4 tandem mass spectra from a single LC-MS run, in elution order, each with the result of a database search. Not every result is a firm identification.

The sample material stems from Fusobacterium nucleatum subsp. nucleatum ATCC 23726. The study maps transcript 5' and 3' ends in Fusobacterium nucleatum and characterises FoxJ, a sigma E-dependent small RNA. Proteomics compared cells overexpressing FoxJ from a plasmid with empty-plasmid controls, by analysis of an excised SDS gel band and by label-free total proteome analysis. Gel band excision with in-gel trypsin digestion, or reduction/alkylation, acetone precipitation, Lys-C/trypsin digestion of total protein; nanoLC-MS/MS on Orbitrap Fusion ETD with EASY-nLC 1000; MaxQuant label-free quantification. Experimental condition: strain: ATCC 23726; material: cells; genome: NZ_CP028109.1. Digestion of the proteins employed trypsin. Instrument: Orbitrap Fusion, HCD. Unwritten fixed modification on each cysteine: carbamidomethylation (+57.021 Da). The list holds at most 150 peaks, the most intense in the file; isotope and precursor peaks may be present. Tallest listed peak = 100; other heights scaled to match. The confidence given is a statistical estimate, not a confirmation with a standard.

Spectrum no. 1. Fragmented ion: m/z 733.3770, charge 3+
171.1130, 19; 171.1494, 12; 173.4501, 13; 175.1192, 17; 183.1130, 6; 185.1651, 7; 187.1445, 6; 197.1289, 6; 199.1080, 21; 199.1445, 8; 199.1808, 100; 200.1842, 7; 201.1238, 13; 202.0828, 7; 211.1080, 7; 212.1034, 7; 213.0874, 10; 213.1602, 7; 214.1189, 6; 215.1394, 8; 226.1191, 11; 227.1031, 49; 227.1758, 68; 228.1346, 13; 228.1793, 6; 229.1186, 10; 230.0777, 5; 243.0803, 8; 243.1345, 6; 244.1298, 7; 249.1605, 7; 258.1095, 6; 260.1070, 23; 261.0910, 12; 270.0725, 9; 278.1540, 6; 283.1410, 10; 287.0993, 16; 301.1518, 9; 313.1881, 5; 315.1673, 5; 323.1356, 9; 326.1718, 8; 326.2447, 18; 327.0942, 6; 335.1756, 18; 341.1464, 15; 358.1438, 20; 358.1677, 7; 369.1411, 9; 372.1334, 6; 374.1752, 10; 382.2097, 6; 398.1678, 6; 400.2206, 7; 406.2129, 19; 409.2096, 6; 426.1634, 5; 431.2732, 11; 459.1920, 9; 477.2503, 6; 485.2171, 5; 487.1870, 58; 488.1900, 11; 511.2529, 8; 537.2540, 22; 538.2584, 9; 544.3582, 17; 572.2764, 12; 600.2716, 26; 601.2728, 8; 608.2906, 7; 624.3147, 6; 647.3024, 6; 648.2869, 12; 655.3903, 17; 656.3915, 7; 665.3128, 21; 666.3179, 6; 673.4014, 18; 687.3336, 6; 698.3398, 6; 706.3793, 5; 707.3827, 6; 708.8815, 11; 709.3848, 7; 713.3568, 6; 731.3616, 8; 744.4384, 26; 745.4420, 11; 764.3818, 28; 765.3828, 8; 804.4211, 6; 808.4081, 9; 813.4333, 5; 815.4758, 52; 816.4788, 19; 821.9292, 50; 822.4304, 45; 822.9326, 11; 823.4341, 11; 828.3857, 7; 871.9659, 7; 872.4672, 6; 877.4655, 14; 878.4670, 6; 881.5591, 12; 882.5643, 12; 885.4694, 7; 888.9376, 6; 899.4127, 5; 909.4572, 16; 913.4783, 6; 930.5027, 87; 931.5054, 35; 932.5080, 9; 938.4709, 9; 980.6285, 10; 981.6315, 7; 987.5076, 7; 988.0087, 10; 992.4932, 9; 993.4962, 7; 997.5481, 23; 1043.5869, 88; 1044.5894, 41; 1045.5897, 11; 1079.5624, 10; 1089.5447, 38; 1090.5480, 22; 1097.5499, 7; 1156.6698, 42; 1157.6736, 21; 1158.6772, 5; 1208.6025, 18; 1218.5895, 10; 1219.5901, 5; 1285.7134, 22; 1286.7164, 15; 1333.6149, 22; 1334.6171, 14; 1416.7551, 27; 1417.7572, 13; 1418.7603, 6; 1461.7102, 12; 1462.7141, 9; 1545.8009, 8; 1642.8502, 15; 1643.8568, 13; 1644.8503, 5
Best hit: GLNN(deam)GVPEMEIIDAAEIQKR (0.75) / GLN(deam)NGVPEMEIIDAAEIQKR (0.15)
From protein: FAD dependent oxidoreductase (glpO, D5RC44)
Protein positions: 129-148
Ion assignments, taking the likeliest candidate: [(171.1130, "b2"), (175.1192, "y1"), (258.1095, "internal-DAA"), (287.0993, "internal-NN(deam)G"), (326.1718, "internal-VPE"), (358.1438, "internal-PEM"), (374.1752, "internal-MEI"), (431.2732, "y3"), (487.1870, "internal-PEME"), (488.1900, "internal-PEME M+1"), (544.3582, "y4"), (600.2716, "internal-PEMEI"), (601.2728, "internal-PEMEI M+1"), (655.3903, "y5-H2O"), (656.3915, "y5-H2O M+1"), (673.4014, "y5"), (708.8815, "y12++"), (709.3848, "y12++ M+1"), (713.3568, "internal-PEMEII"), (744.4384, "y6"), (745.4420, "y6 M+1"), (815.4758, "y7"), (816.4788, "y7 M+1"), (821.9292, "y14++"), (822.4304, "y14++ M+1"), (822.9326, "y14++ M+2"), (823.4341, "y14++ M+3"), (913.4783, "y8-NH3"), (930.5027, "y8"), (931.5054, "y8 M+1"), (932.5080, "y8 M+2"), (1043.5869, "y9"), (1044.5894, "y9 M+1"), (1045.5897, "y9 M+2"), (1156.6698, "y10"), (1157.6736, "y10 M+1"), (1158.6772, "y10 M+2"), (1285.7134, "y11"), (1286.7164, "y11 M+1"), (1416.7551, "y12"), (1417.7572, "y12 M+1"), (1418.7603, "y12 M+2"), (1545.8009, "y13"), (1642.8502, "y14"), (1643.8568, "y14 M+1"), (1644.8503, "y14 M+2")]

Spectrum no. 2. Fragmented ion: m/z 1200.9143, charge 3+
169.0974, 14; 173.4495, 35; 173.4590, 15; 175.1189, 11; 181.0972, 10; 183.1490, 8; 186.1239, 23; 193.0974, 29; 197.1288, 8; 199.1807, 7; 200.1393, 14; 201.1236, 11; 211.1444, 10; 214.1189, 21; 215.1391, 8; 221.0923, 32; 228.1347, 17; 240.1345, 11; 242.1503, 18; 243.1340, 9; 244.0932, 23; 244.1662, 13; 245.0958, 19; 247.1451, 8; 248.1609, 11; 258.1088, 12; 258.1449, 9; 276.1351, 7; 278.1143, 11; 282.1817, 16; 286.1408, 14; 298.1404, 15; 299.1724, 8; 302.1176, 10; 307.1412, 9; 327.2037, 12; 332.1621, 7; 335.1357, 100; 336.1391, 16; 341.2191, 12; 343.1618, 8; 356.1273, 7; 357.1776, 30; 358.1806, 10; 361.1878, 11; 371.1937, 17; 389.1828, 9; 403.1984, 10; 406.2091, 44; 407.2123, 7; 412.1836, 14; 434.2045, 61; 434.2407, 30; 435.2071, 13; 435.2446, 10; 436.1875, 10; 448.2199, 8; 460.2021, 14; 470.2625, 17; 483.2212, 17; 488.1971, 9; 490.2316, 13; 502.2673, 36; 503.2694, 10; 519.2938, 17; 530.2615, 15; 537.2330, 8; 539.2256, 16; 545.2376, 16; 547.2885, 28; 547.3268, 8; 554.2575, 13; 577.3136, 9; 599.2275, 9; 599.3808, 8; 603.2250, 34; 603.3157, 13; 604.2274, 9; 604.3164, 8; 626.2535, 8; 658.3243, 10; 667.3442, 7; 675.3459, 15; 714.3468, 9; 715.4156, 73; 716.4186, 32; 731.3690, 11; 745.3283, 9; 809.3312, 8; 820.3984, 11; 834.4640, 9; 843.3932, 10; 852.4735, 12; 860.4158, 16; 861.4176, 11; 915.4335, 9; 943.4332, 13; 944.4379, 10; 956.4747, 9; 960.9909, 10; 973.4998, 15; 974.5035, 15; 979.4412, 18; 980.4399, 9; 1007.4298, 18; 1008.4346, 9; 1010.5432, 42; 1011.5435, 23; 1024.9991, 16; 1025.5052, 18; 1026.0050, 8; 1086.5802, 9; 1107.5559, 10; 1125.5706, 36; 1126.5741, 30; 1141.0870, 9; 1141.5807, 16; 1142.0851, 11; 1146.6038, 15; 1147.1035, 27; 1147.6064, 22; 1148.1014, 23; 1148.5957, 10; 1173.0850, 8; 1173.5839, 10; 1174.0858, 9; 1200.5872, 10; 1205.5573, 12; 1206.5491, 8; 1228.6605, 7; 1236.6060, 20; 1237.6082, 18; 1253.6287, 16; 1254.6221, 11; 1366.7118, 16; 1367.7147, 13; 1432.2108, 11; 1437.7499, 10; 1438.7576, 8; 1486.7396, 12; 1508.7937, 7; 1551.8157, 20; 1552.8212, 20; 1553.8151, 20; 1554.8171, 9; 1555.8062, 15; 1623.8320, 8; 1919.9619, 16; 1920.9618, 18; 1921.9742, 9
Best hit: GYNVLQPM(ox)GWDSFGLPAENAAIQN(deam)GTHPAIWTK (0.90)
Mods: oxidation on M8 and deamidation on N24
Mass error: +1.9 ppm
Cleavages seen: 17 of 32
From protein: Leucine--tRNA ligase (leuS, Q8RIQ3)
Protein positions: 70-102
Ion assignments: [(193.0974, "a2"), (221.0923, "b2"), (248.1609, "y2"), (282.1817, "internal-LPA"), (298.1404, "internal-PAE"), (302.1176, "internal-PM(ox)G"), (307.1412, "a3"), (327.2037, "internal-NVL"), (335.1357, "b3"), (336.1391, "b3 M+1"), (341.2191, "internal-VLQ"), (357.1776, "internal-IQN(deam)"), (358.1806, "internal-IQN(deam) M+1"), (406.2091, "a4"), (407.2123, "a4 M+1"), (412.1836, "internal-PAEN"), (434.2045, "b4"), (434.2407, "y3"), (435.2071, "b4 M+1"), (435.2446, "y3 M+1"), (483.2212, "internal-PAENA"), (488.1971, "internal-PM(ox)GW"), (519.2938, "a5"), (530.2615, "b5-NH3"), (547.2885, "b5"), (547.3268, "y4"), (554.2575, "internal-PAENAA"), (603.2250, "internal-PM(ox)GWD"), (604.2274, "internal-PM(ox)GWD M+1"), (658.3243, "b6-NH3"), (675.3459, "b6"), (715.4156, "y6"), (716.4186, "y6 M+1"), (834.4640, "y7-H2O"), (852.4735, "y7"), (1010.5432, "y9"), (1011.5435, "y9 M+1"), (1107.5559, "y10-H2O"), (1125.5706, "y10"), (1126.5741, "y10 M+1"), (1236.6060, "y11-NH3"), (1237.6082, "y11-NH3 M+1"), (1253.6287, "y11"), (1254.6221, "y11 M+1"), (1366.7118, "y12"), (1367.7147, "y12 M+1"), (1437.7499, "y13"), (1438.7576, "y13 M+1"), (1508.7937, "y14"), (1919.9619, "y18"), (1920.9618, "y18 M+1"), (1921.9742, "y18 M+2")]

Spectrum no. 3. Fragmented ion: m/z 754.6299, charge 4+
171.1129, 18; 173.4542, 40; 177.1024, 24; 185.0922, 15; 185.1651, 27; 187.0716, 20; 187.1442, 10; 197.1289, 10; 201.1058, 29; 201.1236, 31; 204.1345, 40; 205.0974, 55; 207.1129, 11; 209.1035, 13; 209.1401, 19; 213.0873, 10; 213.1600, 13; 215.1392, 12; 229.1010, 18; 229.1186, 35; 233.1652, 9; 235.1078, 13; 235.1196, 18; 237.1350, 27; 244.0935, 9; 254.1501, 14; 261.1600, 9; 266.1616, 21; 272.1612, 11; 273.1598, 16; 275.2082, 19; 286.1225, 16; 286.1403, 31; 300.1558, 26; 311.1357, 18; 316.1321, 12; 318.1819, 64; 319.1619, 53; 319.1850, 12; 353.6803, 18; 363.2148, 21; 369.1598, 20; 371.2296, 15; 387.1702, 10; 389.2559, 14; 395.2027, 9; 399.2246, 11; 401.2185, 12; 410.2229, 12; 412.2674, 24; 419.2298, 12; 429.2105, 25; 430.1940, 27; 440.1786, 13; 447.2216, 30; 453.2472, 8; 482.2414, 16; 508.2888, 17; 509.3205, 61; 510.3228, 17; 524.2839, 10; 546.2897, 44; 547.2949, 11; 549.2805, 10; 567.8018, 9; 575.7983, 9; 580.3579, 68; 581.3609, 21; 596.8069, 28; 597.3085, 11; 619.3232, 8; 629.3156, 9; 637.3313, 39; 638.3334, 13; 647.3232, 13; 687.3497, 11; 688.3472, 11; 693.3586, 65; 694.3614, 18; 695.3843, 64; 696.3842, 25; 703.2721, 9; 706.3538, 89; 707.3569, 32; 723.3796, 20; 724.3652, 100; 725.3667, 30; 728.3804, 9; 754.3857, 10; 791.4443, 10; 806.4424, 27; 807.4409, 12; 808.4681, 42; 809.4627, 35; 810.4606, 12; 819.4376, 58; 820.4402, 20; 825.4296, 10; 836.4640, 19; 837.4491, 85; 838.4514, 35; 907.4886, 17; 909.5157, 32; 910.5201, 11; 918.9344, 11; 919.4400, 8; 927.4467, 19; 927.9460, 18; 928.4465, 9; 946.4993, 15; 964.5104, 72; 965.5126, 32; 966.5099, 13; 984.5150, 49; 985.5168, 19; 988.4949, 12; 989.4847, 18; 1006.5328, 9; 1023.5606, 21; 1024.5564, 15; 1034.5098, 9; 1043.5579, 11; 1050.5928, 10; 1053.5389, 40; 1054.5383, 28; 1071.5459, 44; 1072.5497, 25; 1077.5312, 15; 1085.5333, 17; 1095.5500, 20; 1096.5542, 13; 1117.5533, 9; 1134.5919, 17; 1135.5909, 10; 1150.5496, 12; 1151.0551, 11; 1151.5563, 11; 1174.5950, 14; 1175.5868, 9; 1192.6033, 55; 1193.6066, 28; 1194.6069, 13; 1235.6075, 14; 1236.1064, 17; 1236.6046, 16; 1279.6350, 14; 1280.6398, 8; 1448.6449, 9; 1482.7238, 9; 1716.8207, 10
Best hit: FGIVEGLMTTIHAYTN(deam)DQNTLDAPHKK (0.85) / FGIVEGLMTTIHAYTNDQ(deam)NTLDAPHKK (0.05)
Mods: deamidation on N16
Mass error: +3.2 ppm
Cleavages seen: 16 of 26
From protein: Glyceraldehyde-3-phosphate dehydrogenase (gap, D5RAR0)
Protein positions: 167-193
Ion assignments, taking the likeliest candidate: [(177.1024, "a2"), (205.0974, "b2"), (275.2082, "y2"), (286.1403, "internal-VEG"), (300.1558, "internal-EGL"), (318.1819, "b3"), (319.1850, "b3 M+1"), (363.2148, "internal-PHK"), (399.2246, "internal-GIVE"), (412.2674, "y3"), (453.2472, "internal-TTIH"), (509.3205, "y4"), (510.3228, "y4 M+1"), (546.2897, "b5"), (547.2949, "b5 M+1"), (567.8018, "y10-NH3++"), (580.3579, "y5"), (581.3609, "y5 M+1"), (695.3843, "y6"), (696.3842, "y6 M+1"), (791.4443, "y7-NH3"), (808.4681, "y7"), (909.5157, "y8"), (910.5201, "y8 M+1"), (918.9344, "y16-NH3++"), (919.4400, "y16-NH3++ M+1"), (927.4467, "y16++"), (927.9460, "y16++ M+1"), (928.4465, "y16++ M+2"), (1006.5328, "y9-NH3"), (1023.5606, "y9"), (1024.5564, "y9 M+1"), (1034.5098, "y18++"), (1134.5919, "y10-NH3"), (1135.5909, "y10-NH3 M+1"), (1150.5496, "y20++"), (1151.0551, "y20++ M+1"), (1151.5563, "y20++ M+2"), (1235.6075, "y22++"), (1236.1064, "y22++ M+1"), (1236.6046, "y22++ M+2"), (1482.7238, "y13"), (1716.8207, "y15")]

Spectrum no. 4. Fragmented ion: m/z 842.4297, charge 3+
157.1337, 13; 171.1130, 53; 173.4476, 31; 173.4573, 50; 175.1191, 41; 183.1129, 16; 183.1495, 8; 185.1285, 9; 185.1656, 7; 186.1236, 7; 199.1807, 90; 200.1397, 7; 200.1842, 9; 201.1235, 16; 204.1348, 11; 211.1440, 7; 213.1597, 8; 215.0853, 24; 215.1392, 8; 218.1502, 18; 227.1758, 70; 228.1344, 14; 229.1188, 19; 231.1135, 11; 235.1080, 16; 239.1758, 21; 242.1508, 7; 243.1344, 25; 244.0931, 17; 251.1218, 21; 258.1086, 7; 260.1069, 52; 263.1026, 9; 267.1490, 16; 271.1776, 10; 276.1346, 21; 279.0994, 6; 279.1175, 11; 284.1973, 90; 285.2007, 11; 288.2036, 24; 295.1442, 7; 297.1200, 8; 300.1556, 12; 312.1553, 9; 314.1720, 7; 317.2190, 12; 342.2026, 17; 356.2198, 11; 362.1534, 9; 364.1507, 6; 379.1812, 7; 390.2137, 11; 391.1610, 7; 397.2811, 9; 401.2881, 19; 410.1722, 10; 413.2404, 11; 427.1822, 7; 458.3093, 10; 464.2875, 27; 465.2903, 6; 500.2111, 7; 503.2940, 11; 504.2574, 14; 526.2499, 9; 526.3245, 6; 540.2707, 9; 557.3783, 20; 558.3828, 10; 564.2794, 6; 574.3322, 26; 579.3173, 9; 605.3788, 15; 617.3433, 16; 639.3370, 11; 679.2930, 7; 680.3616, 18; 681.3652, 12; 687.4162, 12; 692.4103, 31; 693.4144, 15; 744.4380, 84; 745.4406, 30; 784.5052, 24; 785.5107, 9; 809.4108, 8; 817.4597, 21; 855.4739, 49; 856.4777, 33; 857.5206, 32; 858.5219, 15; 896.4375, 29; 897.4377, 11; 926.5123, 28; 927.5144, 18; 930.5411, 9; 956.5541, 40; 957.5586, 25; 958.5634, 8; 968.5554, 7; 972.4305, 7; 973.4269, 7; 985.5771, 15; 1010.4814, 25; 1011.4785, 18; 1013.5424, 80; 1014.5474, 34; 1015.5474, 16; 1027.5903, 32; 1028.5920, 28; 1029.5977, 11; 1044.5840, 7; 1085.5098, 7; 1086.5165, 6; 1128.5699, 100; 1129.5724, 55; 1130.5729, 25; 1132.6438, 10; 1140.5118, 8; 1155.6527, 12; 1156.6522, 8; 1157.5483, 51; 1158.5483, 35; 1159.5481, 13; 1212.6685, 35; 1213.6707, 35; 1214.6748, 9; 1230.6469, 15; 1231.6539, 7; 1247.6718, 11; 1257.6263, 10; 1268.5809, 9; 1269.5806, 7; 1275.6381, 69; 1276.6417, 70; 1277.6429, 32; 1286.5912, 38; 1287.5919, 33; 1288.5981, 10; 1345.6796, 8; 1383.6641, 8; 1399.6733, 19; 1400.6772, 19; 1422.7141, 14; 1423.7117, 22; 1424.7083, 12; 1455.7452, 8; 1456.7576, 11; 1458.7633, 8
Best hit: LDVETVLDDNYDFQIGIANTLR at M+1 (0.95)
Mods: none
Cleavages seen: 11 of 21
From protein: Transketolase, pyridine binding domain protein (tkt2, D5RFZ1)
Protein positions: 165-186
Ion assignments: [(175.1191, "y1"), (186.1236, "y3-H2O++"), (201.1235, "a2"), (229.1188, "b2"), (271.1776, "y2-NH3"), (288.2036, "y2"), (503.2940, "y4"), (540.2707, "b5-H2O"), (574.3322, "y5"), (639.3370, "b6-H2O"), (687.4162, "y6"), (744.4380, "y7"), (745.4406, "y7 M+1"), (857.5206, "y8"), (858.5219, "y8 M+1"), (968.5554, "y9-NH3"), (985.5771, "y9"), (1132.6438, "y10"), (1230.6469, "y11-NH3"), (1231.6539, "y11-NH3 M+1"), (1247.6718, "y11")]